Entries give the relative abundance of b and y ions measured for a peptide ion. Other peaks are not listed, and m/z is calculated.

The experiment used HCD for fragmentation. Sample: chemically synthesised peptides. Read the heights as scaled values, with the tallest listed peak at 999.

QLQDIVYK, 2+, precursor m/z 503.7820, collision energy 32
147.113 / 619 <y1>
242.150 / 120 <b2>
310.176 / 999 <y2>
370.208 / 20 <b3>
383.211 / 20 <y6 2+>
409.245 / 380 <y3>
485.235 / 20 <b4>
522.329 / 150 <y4>
598.320 / 20 <b5>
637.356 / 260 <y5>
765.414 / 200 <y6>
860.451 / 40 <b7>
878.498 / 50 <y7>

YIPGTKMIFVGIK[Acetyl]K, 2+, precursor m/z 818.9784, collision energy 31
147.113 / 40 <y1>
277.155 / 40 <b2>
317.218 / 180 <y2>
430.302 / 20 <y3>
487.324 / 100 <y4>
553.344 / 10 <y9 2+>
586.392 / 50 <y5>
632.378 / 40 <y11 2+>
680.905 / 999 <y12 2+>
733.461 / 110 <y6>
737.447 / 30 <y13 2+>
846.545 / 90 <y7>
977.585 / 120 <y8>
1105.680 / 50 <y9>
1206.728 / 10 <y10>
1263.749 / 30 <y11>
1360.802 / 200 <y12>

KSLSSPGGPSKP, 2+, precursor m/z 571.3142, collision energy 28
116.071 / 695 <y1>
216.134 / 282 <b2>
244.166 / 174 <y2>
329.218 / 65 <b3>
406.219 / 43 <b9 2+>
416.250 / 152 <b4>
428.250 / 65 <y4>
485.272 / 152 <y5>
503.282 / 456 <b5>
513.783 / 565 <b11 2+>
542.293 / 87 <y6>
600.335 / 43 <b6>
639.346 / 326 <y7>
657.357 / 109 <b7>
714.378 / 391 <b8>
726.378 / 152 <y8>
811.431 / 109 <b9>
813.410 / 239 <y9>
898.463 / 999 <b10>
926.494 / 217 <y10>
1013.526 / 500 <y11>
1026.558 / 434 <b11>

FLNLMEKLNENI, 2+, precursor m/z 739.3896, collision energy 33
132.102 / 140 <y1>
246.145 / 210 <y2>
261.160 / 739 <b2>
375.203 / 999 <b3>
488.287 / 140 <b4>
730.409 / 330 <y6>
859.452 / 230 <y7>
989.549 / 110 <b8>
990.492 / 270 <y8>
1103.592 / 240 <b9>
1217.620 / 180 <y10>
1232.634 / 140 <b10>

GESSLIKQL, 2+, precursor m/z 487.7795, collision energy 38
132.102 / 223 <y1>
187.071 / 999 <b2>
260.160 / 368 <y2>
274.103 / 131 <b3>
361.135 / 26 <b4>
388.255 / 762 <y3>
422.232 / 13 <b8 2+>
474.219 / 66 <b5>
501.340 / 223 <y4>
587.304 / 13 <b6>
614.424 / 66 <y5>
701.456 / 39 <y6>
788.488 / 39 <y7>
843.457 / 39 <b8>

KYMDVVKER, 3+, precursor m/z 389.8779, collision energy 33
175.119 / 310 <y1>
216.632 / 30 <y3 2+>
266.166 / 60 <y4 2+>
292.166 / 20 <b2>
304.162 / 260 <y2>
315.700 / 120 <y5 2+>
373.214 / 100 <y6 2+>
423.206 / 40 <b3>
432.257 / 999 <y3>
438.734 / 180 <y7 2+>
520.266 / 160 <y8 2+>
531.325 / 599 <y4>
538.233 / 170 <b4>
630.393 / 260 <y5>
637.301 / 90 <b5>
745.420 / 749 <y6>
876.461 / 220 <y7>

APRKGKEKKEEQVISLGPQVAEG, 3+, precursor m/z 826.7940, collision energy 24
205.082 / 125 <y2>
276.119 / 125 <y3>
600.299 / 125 <y6>
657.320 / 250 <y7>
754.931 / 375 <b13 2+>
811.473 / 874 <b14 2+>
854.989 / 375 <b15 2+>
911.531 / 999 <b16 2+>
940.042 / 749 <b17 2+>
1052.597 / 874 <b19 2+>
1102.131 / 500 <b20 2+>
1137.650 / 375 <b21 2+>